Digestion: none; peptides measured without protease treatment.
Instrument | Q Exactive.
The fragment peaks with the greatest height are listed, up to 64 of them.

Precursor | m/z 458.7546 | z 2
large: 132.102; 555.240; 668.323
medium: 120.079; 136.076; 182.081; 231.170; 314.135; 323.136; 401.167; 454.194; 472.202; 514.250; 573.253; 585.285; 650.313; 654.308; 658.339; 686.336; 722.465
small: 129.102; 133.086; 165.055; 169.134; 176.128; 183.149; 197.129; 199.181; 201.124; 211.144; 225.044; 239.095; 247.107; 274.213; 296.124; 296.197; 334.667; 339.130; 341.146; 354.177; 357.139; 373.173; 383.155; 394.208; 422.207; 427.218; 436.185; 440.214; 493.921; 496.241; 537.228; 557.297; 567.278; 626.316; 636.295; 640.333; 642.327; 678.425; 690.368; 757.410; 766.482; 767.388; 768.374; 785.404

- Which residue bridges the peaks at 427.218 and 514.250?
  A gap of 87.032 fits serine (S), residue mass 87.032.

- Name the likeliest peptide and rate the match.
  LPTDSATVL (99%)

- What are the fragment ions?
  132.10: y(1), 231.17: y(2), 211.14: b(2), 427.22: b(4), 514.25: b(5), 585.29: b(6), 686.34: b(7), 785.40: b(8), 496.24: b(5)-H2O, 567.28: b(6)-H2O, 668.32: b(7)-H2O, 767.39: b(8)-H2O, 183.15: a(2), 658.34: a(7), 757.41: a(8), 296.12: int. PTD-H2O, 314.14: int. PTD, 401.17: int. PTDS, 472.20: int. PTDSA, 573.25: int. PTDSAT

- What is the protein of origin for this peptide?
  Laminin subunit beta-3 (LAMB3, Q13751), residues 921 to 929.

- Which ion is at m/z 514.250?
  The ion at m/z 514.250 is b(5), corresponding to the first 5 residues (LPTDS), charge 1+.

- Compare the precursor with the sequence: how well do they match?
  The calculated value is m/z 458.7529, and the resulting error is +3.6 ppm.